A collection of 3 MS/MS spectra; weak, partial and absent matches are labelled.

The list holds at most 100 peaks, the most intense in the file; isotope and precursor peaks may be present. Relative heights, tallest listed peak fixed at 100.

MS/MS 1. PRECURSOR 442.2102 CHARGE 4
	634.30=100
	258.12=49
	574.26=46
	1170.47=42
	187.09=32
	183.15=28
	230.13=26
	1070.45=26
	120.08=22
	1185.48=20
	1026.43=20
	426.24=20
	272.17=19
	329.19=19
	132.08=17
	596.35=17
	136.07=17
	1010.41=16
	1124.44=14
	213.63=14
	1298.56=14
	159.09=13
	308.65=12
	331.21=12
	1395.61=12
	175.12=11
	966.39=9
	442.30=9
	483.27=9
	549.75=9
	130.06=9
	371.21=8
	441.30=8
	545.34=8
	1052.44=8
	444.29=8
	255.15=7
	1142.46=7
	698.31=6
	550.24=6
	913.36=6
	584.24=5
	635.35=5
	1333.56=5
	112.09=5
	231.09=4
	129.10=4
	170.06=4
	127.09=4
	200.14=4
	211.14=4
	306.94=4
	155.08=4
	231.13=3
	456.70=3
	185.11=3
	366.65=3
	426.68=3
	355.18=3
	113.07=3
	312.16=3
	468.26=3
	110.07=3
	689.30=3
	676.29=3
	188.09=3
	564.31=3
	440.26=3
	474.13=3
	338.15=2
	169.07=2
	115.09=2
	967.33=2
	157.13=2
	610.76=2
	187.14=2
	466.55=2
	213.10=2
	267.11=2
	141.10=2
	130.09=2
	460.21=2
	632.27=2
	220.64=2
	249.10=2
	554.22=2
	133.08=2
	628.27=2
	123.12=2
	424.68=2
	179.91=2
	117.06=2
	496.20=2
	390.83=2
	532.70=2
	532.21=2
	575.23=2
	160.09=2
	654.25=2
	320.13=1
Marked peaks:
mz,ion
258.12,b2
1170.47,b10
183.15,IP-CO internal
230.13,a2
1070.45,y10
1185.48,y11
426.24,y4
272.17,y2
329.19,y3
596.35,y6
136.07,imm Y
213.63,y4²⁺
1298.56,y12
159.09,imm W
1395.61,y13
175.12,y1
483.27,y5
371.21,b3
1052.44,y10-H2O
255.15,y2-NH3
698.31,y13²⁺
584.24,y11-H2O²⁺
112.09,imm R-NH3
127.09,GP-CO internal
211.14,IP internal
155.08,GP internal
231.13,a2+i
456.70,y8²⁺
366.65,y7-NH3²⁺
312.16,y3-NH3
468.26,b4
440.26,a4
160.09,imm W+i
Peptide candidates:
1. AWIPIDGTYDLGPGPR plus a calcium ion in place of two protons (+37.947 Da), site not determined | very likely
Neutral mass: 1764.812 Da

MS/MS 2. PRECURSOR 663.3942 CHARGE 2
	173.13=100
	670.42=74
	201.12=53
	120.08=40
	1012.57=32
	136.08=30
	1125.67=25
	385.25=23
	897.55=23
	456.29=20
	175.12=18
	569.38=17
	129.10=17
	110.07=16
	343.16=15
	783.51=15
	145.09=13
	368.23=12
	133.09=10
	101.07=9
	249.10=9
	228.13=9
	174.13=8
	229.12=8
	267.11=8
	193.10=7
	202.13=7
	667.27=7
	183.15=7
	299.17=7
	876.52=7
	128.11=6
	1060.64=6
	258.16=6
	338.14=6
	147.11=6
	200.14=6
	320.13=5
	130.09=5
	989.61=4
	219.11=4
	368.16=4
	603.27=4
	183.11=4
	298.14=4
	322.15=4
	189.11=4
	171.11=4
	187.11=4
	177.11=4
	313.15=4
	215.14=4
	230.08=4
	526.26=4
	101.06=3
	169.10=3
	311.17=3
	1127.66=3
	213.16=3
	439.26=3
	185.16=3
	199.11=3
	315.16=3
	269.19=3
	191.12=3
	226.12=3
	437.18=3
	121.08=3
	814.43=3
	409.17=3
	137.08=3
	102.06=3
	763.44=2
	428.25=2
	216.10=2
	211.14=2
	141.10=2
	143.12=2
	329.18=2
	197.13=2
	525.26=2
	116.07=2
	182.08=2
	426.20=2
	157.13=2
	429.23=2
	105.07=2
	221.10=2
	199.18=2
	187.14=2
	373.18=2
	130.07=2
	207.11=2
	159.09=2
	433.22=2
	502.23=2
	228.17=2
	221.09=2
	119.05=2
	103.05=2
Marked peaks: none
Peptide candidates: unassigned
Neutral mass: 1324.774 Da

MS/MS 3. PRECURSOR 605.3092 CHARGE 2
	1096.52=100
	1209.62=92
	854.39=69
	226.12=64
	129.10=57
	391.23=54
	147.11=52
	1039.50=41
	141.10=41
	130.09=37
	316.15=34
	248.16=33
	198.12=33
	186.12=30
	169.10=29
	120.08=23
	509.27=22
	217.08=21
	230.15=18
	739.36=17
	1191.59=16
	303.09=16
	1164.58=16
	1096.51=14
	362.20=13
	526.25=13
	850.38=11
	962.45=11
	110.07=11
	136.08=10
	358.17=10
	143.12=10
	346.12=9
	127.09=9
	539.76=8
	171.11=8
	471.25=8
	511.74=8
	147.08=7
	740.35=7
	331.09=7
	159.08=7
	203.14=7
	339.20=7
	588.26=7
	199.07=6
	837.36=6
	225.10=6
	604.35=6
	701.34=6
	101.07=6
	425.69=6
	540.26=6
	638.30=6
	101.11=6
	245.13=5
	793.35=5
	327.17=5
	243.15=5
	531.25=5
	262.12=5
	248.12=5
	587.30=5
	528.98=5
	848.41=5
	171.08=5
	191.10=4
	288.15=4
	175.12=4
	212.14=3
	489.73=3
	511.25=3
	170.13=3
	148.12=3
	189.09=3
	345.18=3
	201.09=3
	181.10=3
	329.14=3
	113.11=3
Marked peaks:
mz,ion
1096.52,y9
854.39,y7
129.10,y1-H2O
147.11,y1
1039.50,y8
130.09,y1-NH3
248.16,y2
120.08,imm F
509.27,y4
217.08,DT internal
230.15,y2-H2O
739.36,y6
362.20,y3
962.45,b8
358.17,GK(+57.02)D internal
143.12,a2
346.12,DTE internal
539.76,y9-H2O²⁺
171.11,b2
471.25,b4
511.74,y8-NH3²⁺
339.20,b3-NH3
199.07,DT-H2O internal
837.36,y7-NH3
701.34,b6
540.26,y9-NH3²⁺
101.11,imm K
243.15,GK(+57.02) internal
262.12,FN internal
848.41,b7
511.25,y8-H2O²⁺
148.12,y1+i
189.09,DT-CO internal
345.18,y3-NH3
Peptide candidates:
1. IGK(+57.02)DTEFNTK | likely
Neutral mass: 1208.604 Da

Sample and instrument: Protease for the digest: trypsin. Acquisition was done on Q Exactive. Where isotope peaks gave a fragment's charge, it was converted to its singly charged m/z.